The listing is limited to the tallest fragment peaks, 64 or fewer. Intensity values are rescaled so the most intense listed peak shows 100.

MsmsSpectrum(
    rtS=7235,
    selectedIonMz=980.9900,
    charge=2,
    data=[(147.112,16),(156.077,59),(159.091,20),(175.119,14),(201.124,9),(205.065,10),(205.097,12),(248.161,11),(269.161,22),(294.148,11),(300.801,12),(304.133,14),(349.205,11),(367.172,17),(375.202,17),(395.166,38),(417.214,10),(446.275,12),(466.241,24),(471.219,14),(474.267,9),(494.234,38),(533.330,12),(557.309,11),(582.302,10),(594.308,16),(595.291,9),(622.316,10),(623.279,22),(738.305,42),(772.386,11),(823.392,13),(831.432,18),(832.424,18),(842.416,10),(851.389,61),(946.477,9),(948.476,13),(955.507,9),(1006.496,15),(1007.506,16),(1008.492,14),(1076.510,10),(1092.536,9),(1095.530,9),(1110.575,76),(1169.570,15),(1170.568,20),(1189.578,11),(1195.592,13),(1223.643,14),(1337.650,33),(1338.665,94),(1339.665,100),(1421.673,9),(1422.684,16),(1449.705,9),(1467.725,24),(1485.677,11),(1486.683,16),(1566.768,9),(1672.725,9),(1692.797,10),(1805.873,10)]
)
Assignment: AADHVEDLPGALSTLSDLH, 99%
PTMs: none | Explained intensity: 58% | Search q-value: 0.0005 | Measured neutral mass: 1959.965 Da | Cleavage: one end was not made by the enzyme
Fragment matches: y1 = 156.08, internal LS = 201.12, y2 = 269.16, a4 = 367.17, b4 = 395.17, a5 = 466.24, y4 = 471.22, b5 = 494.23, b12++ = 595.29, b6 = 623.28, b7 = 738.31, y7 = 772.39, a8 = 823.39, b8 = 851.39, b11 = 1076.51, y11 = 1110.58, b12 = 1189.58, y12 = 1223.64, y13 = 1338.67, y13 M+1 = 1339.67, y14-H2O = 1449.71, y14 = 1467.73, b17 = 1692.80, b18 = 1805.87

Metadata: The biological source of the sample is Rattus norvegicus. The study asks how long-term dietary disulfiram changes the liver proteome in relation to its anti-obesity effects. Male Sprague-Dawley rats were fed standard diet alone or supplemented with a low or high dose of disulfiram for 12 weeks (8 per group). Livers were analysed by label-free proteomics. The protein sample was treated with trypsin for digestion. Mass spectrometer Q Exactive, fragmentation HCD.